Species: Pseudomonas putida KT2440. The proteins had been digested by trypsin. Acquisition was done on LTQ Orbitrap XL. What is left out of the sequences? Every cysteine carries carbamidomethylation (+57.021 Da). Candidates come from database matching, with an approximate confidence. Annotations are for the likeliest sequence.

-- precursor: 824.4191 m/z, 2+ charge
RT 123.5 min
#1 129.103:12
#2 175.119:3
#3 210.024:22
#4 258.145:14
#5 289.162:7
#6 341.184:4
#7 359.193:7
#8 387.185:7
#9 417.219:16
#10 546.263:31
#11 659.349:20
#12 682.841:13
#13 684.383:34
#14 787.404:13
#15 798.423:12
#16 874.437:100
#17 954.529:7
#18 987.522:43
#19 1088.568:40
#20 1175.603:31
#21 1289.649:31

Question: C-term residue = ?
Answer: The residue is arginine (R).

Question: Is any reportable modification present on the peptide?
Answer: None.

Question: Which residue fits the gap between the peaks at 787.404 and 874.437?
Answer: They sit 87.033 apart, and that matches serine (S) (residue mass 87.032).

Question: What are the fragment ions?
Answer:
ion	m/z
y1	175.12
b3	258.15
y2	289.16
b4-H2O	341.18
b4	359.19
y3	417.22
y4	546.26
y5	659.35
y6	787.40
y7	874.44
y8	987.52
y9	1088.57
y10	1175.60
y11	1289.65

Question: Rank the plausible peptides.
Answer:
#1 SGLTNSTISQIEQNR (confidence 0.99)

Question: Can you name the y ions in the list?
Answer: y1, y2, y3, y4, y5, y6, y7, y8, y9, y10 and y11.